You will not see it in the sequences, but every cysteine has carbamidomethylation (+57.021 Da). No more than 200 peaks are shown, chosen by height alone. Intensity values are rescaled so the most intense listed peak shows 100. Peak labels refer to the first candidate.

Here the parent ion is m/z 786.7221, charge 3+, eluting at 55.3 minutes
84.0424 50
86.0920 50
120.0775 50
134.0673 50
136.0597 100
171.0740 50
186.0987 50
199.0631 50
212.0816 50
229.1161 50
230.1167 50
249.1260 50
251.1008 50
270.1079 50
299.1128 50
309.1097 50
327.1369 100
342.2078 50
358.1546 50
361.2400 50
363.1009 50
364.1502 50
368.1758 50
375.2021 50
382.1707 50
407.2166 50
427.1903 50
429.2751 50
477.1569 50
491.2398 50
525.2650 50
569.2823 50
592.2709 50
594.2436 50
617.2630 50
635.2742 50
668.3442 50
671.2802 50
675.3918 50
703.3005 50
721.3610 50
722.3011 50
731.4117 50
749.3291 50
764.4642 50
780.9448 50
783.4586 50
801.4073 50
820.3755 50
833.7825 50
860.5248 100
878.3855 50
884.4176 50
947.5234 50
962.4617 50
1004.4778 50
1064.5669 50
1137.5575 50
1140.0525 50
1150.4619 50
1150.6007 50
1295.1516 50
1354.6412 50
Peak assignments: 361.2400 y3 +ITK | 675.3918 y6 +NVT | 947.5234 y9 +SGQ | 1354.6412 y12 +EDY | 342.2078 b3 +VLE | 1004.4778 b9 | 84.0424 immonium E-H2O | 120.0775 immonium F
Sequences that fit: {"VLEDISFEAEDYSGQNVTITK": "90%"}
Modified residues: none
Chemical formula: C103H160N24O39
Theoretical neutral mass: 2357.1275 Da
From protein: ATP-dependent protease ATPase subunit HslU (hslU, O25254)
Position in protein: 402-422
Species: Helicobacter pylori
Neutral mass: 2357.144 Da
Order taken from the database: V1-E3, D4-A9, E10-Y12, S13-Q15, N16-T18, I19-K21

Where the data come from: The sample: organism: Helicobacter pylori. enzyme=trypsin.